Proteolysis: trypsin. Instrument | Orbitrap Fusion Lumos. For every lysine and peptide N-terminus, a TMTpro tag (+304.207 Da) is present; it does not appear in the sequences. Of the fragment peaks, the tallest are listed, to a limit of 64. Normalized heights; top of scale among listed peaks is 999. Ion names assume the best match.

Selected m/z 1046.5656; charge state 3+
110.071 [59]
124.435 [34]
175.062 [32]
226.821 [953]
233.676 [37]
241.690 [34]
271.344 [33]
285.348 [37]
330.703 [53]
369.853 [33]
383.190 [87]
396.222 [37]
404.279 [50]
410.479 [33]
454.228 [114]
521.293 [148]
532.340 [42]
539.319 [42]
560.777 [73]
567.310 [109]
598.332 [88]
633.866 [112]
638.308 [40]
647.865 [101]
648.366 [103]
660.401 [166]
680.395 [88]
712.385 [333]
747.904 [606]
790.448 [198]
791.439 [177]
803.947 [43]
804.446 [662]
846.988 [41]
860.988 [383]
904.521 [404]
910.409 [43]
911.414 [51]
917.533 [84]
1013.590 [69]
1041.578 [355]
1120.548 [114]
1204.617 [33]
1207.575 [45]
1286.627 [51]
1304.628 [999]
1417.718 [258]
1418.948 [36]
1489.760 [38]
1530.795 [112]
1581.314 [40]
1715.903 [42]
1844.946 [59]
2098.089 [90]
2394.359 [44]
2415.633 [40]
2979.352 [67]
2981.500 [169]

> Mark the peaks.
H immonium at 110.07, int(PGVE) at 383.19, b(1) at 404.28, int(PGVEA) at 454.23, b(6)²⁺ at 521.29, b(2) at 532.34, y(10)²⁺ at 560.78, int(PGVEAL) at 567.31, b(8)²⁺ at 598.33, b(9)²⁺ at 647.87, b(9)²⁺ 13C at 648.37, b(3) at 660.40, b(10)²⁺ at 712.39, b(11)²⁺ at 747.90, b(4) at 791.44, b(12)²⁺ at 804.45, b(13)²⁺ at 860.99, b(5) at 904.52, y(8) at 910.41, b(14)²⁺ at 917.53, a(6) at 1013.59, b(6) at 1041.58, y(10) at 1120.55, y(11) at 1207.58, y(12)-H2O at 1286.63, y(12) at 1304.63, y(13) at 1417.72, y(14) at 1530.80

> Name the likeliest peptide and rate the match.
#1 VQQMIHPGVEALLLPSPISVEMSAMR 99%

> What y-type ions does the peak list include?
y8, y10, y11, y12, y13 and y14.